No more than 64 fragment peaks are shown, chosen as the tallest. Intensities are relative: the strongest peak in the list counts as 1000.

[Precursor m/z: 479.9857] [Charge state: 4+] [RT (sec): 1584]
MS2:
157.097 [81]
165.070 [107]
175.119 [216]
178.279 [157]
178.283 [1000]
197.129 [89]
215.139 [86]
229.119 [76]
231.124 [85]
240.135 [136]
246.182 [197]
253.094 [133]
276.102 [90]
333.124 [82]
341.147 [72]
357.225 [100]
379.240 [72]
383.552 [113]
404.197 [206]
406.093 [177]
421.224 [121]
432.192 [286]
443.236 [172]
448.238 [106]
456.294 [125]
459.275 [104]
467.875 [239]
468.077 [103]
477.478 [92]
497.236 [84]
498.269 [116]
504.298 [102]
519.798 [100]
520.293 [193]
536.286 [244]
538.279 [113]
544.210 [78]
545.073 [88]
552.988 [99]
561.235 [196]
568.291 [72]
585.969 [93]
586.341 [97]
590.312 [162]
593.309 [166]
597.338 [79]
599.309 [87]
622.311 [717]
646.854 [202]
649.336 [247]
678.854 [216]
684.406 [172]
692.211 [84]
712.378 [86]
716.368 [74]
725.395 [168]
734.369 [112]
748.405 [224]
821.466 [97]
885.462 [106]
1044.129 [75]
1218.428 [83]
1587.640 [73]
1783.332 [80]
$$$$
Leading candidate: M[+15.9949]QGVEIDDKHVEVM[+15.9949]VR (confident)
Monoisotopic mass: 1915.9132 Da
Explained intensity: 44%
Neutral mass: 1915.914 Da
Assigned peaks:
175.119	y1
276.102	b2
333.124	b3
357.225	y3-CH4SO
404.197	y3-NH3
421.224	y3
432.192	b4
443.236	y7++
456.294	y4-CH4SO
497.236	b5-CH4SO
520.293	y4
544.210	b5-NH3
561.235	b5
590.312	y10-CH4SO++
622.311	y10++
646.854	y11-CH4SO++
649.336	y5
678.854	y11++
684.406	y6-CH4SO
734.369	y12-H2O++
748.405	y6
821.466	y7-CH4SO
885.462	y7

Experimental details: Sulfo-SDA photo-crosslinking, SDS-PAGE band excision, in-gel digestion, StageTip desalting; 10% injected directly, 90% SEC-fractionated (Superdex Peptide); C18 nanoLC, Orbitrap Fusion Lumos DDA, HCD, charge 3-7+. Experimental condition: organism: Bacillus subtilis; material: purified RNA polymerase complex; genotype: RNAP from helD and rpoE (delta) deletion strain; treatment: delta added; extract: SEC-enriched crosslinked peptides; fraction: SEC fraction 8. Digestion enzyme: trypsin. Which instrument? Orbitrap Fusion Lumos.